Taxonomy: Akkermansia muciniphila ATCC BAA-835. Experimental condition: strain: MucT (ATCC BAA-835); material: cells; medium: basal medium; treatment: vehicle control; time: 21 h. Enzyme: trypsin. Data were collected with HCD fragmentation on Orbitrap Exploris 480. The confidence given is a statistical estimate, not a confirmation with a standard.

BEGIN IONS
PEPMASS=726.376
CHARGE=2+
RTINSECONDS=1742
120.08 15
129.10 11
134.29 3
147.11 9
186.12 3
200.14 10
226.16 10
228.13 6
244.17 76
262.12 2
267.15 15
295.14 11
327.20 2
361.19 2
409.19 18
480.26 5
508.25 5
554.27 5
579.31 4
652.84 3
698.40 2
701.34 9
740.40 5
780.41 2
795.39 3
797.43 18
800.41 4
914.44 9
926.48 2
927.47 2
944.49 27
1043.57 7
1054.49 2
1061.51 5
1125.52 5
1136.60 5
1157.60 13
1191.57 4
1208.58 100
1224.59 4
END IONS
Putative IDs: {"FFNVFGPRQDPK": "99%"}
Elemental formula: C69H98N18O17; Bond coverage: 8 of 11; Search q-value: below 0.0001; Source protein: NAD-dependent epimerase/dehydratase (Amuc_0029, B2UL87); Location: 167-178; Protein's organism: Akkermansia muciniphila; Neutral mass: 1450.737 Da; Residues the ladder does not order: P7-D10
Assigned peaks:
ion	m/z
imm F	120.08
y1-18	129.10
y1	147.11
y2-18	226.16
y2	244.17
FN internal	262.12
a2	267.15
b2	295.14
FNV internal	361.19
b3	409.19
a4	480.26
b4	508.25
y10(2+)	579.31
y11(2+)	652.84
y6	740.40
y7-17	780.41
y7	797.43
y8-18	926.48
y8-17	927.47
y8	944.49
y9	1043.57
y10	1157.60
b10	1208.58
Further peaks fit a co-eluting peptide: NIVAMQYDLAEGK (2+), giving b2 228.13, b3 327.20, y7 795.39, y9 1054.49, y10 1125.52, y11 1224.59